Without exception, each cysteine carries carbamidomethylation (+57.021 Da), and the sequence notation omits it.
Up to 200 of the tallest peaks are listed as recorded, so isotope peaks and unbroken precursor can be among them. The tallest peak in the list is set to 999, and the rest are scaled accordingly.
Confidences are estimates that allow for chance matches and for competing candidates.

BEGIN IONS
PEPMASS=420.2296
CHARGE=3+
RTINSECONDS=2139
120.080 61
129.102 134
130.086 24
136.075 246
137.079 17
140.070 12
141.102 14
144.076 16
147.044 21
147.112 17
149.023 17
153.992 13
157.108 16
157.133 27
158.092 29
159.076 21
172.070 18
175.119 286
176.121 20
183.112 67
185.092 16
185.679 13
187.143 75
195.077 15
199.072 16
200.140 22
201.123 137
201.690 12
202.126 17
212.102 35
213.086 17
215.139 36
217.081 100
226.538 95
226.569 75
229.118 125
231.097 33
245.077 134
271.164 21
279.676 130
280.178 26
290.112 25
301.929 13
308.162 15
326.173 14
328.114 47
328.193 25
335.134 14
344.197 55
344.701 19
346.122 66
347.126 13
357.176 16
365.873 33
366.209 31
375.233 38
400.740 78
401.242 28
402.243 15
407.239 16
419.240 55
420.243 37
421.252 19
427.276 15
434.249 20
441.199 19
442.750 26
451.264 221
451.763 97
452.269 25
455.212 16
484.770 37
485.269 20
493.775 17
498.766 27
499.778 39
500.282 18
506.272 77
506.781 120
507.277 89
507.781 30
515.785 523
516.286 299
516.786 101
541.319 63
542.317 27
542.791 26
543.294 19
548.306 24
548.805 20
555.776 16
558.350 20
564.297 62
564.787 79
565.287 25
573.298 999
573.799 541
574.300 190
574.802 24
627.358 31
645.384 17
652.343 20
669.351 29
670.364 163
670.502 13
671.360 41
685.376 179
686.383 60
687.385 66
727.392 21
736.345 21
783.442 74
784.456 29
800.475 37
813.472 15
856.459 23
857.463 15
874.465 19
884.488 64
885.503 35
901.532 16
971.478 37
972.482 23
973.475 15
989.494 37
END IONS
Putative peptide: IDETIENLRR
Chance of being right: 0.99
Mods: none
Formula: C52H91N17O19
Monoisotopic mass: 1257.6677 Da
Precursor error: -0.6 ppm
Explained intensity: 66%
Measured neutral mass: 1257.667 Da
Peak annotations:
m/z 157.11: y1-H2O
m/z 158.09: y1-NH3
m/z 175.12: y1
m/z 176.12: y1 M+1
m/z 187.14: internal TI-CO
m/z 201.12: a2
m/z 202.13: a2 M+1
m/z 213.09: internal ET-H2O
m/z 215.14: internal TI
m/z 217.08: internal DE-CO
m/z 229.12: b2
m/z 231.10: internal ET
m/z 245.08: internal DE
m/z 271.16: y4-NH3 2+
m/z 279.68: y4 2+
m/z 280.18: y4 2+ M+1
m/z 328.11: internal DET-H2O
m/z 344.20: y5 2+
m/z 344.70: y5 2+ M+1
m/z 346.12: internal DET
m/z 347.13: internal DET M+1
m/z 357.18: internal IEN
m/z 400.74: y6 2+
m/z 401.24: y6 2+ M+1
m/z 427.28: y3-NH3
m/z 441.20: b4-H2O
m/z 442.75: y7-NH3 2+
m/z 451.26: y7 2+
m/z 451.76: y7 2+ M+1
m/z 452.27: y7 2+ M+2
m/z 506.78: y8-H2O 2+
m/z 515.79: y8 2+
m/z 516.29: y8 2+ M+1
m/z 516.79: y8 2+ M+2
m/z 541.32: y4-NH3
m/z 542.32: y4-NH3 M+1
m/z 542.79: b9 2+
m/z 543.29: b9 2+ M+1
m/z 558.35: y4
m/z 564.30: y9-H2O 2+
m/z 564.79: y9-NH3 2+
m/z 565.29: y9-NH3 2+ M+1
m/z 573.30: y9 2+
m/z 573.80: y9 2+ M+1
m/z 670.36: y5-NH3
m/z 687.39: y5
m/z 783.44: y6-NH3
m/z 800.48: y6
m/z 884.49: y7-NH3
m/z 901.53: y7
Probable second peptide in the scan: YPNAKPWQVR/3 at m/z 420.23, with y3 402.24, b5 574.30, y5 685.38, y6 813.47

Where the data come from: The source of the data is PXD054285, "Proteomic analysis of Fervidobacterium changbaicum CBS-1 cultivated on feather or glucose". Sample: Fervidobacterium changbaicum. Sample conditions: strain: CBS-1; genome: CP026721. Protease: trypsin. Instrument for these spectra: Orbitrap Exploris 480.